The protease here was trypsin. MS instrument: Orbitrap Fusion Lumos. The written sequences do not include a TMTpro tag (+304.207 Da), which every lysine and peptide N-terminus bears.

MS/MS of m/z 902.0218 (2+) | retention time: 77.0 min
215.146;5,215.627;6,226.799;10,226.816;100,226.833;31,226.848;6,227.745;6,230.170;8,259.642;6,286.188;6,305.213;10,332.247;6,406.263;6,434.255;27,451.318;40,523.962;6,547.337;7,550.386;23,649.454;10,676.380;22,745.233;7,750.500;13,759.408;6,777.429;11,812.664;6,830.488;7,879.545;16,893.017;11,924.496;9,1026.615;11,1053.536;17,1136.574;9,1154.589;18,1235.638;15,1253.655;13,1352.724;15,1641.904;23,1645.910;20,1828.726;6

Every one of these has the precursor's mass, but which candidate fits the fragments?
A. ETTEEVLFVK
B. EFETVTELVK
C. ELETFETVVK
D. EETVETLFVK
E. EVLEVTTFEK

C, which is ELETFETVVK. Looking at matched b and y ions, we get 5 for A, 6 for B, 15 for C, 5 for D and 3 for E.

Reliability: 99%
Ion assignments: y1 = 451.318; y2 = 550.386; y3 = 649.454; y4 = 750.500; y5 = 879.545; y6 = 1026.615; b1 = 434.255; b2 = 547.337; b3 = 676.380; b4 = 777.429; b5 = 924.496; b6 = 1053.536; b7 = 1154.589; b8 = 1253.655; b9 = 1352.724; b7-18 = 1136.574; b8-18 = 1235.638; a1 = 406.263; parent-18(2+) = 893.017; tag ion = 305.213